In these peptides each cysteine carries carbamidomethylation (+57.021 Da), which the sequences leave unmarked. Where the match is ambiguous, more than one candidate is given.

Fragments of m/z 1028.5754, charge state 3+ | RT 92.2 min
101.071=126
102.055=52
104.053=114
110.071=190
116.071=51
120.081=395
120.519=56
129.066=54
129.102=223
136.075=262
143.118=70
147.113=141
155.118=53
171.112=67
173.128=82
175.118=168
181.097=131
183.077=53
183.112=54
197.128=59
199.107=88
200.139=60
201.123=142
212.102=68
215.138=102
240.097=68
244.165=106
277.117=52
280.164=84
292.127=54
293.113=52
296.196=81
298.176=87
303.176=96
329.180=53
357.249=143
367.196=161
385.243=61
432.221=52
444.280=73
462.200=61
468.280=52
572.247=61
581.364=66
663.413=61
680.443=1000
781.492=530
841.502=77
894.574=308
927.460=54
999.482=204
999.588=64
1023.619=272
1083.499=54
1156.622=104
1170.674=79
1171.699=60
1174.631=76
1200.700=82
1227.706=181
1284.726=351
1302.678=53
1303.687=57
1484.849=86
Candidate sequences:
- VTLATLK(glut)M(ox)SVQPTVSLGGFEITPPVVLR, 90%
Modified residues: glutarylation on K7 and oxidation on M8 | Chemical formula: C140H235N33O42S | Theoretical neutral mass: 3082.6988 Da | Precursor error: +1.8 ppm | Matched intensity: 68% | Cleavages seen: 13 of 27 | Protein match: Nucleophosmin (Npm1, Q61937) | Neutral mass: 3082.704 Da
Fragment ions:
101.071=126 immonium Q
102.055=52 immonium E
104.053=114 immonium M
110.071=190 ?
116.071=51 ?
120.081=395 immonium F
120.519=56 ?
129.066=54 ?
129.102=223 ?
136.075=262 ?
143.118=70 LG-CO internal
147.113=141 ?
155.118=53 ?
171.112=67 LG internal
173.128=82 a2
175.118=168 y1
181.097=131 PT-H2O internal
183.077=53 ?
183.112=54 b2-H2O
197.128=59 PV internal
199.107=88 PT internal
200.139=60 ?
201.123=142 b2
212.102=68 ?
215.138=102 TL internal
240.097=68 ?
244.165=106 ?
277.117=52 FE internal
280.164=84 PTV-H2O internal
292.127=54 ?
293.113=52 ?
296.196=81 b3-H2O
298.176=87 PTV internal
303.176=96 ?
329.180=53 ?
357.249=143 a4
367.196=161 ?
385.243=61 b4
432.221=52 ?
444.280=73 ?
462.200=61 M(ox)SVQ internal
468.280=52 b5-H2O
572.247=61 ?
581.364=66 b6-H2O
663.413=61 y6-NH3
680.443=1000 y6
781.492=530 y7
841.502=77 b7
894.574=308 y8
927.460=54 ?
999.482=204 ?
999.588=64 ?
1023.619=272 y9
1083.499=54 ?
1156.622=104 b10-H2O
1170.674=79 y10
1171.699=60 ?
1174.631=76 b10
1200.700=82 ?
1227.706=181 y11
1284.726=351 y12
1302.678=53 ?
1303.687=57 ?
1484.849=86 y14

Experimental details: The sample originates from Mus musculus. The digestion used trypsin. Measured on Q Exactive HF (HCD).